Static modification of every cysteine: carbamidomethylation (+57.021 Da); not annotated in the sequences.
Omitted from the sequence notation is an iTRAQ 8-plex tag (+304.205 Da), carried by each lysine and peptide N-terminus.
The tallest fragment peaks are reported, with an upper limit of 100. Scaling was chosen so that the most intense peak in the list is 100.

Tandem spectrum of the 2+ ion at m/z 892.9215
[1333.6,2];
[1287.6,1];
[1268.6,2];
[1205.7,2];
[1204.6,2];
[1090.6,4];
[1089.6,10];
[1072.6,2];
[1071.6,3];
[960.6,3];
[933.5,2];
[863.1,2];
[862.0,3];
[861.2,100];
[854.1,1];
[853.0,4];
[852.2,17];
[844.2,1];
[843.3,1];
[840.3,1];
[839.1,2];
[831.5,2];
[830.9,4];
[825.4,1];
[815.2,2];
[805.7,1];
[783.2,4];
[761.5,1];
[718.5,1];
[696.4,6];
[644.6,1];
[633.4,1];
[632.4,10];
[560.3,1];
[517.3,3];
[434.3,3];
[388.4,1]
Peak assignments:
* 434.3 = b1
* 517.3 = y4
* 696.4 = b3
* 825.4 = b4
* 960.6 = y9
* 1071.6 = y10-H2O
* 1089.6 = y10
* 1090.6 = y10 M+1
* 1204.6 = y11
* 1205.7 = y11 M+1
* 1268.6 = b9
Sequence: EM(+15.99)DEAATAEERGR (0.90)
Mods: oxidation on M2
Calculated monoisotopic mass: 1783.8313 Da
Error: -1.6 ppm
Matched intensity: 18%
Cleavages seen: 5 of 12
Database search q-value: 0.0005
Order not shown by the fragments: A5-E9, E10-R13

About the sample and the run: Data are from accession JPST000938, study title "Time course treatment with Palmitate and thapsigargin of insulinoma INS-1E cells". The sample was sourced from Rattus rattus. The sample: material: INS-1E insulinoma cells; strain: INS-1E. Protein cleavage by trypsin. Setup: LTQ Orbitrap Velos, CID. Fragments were measured at unit resolution, so match them within 0.5 m/z.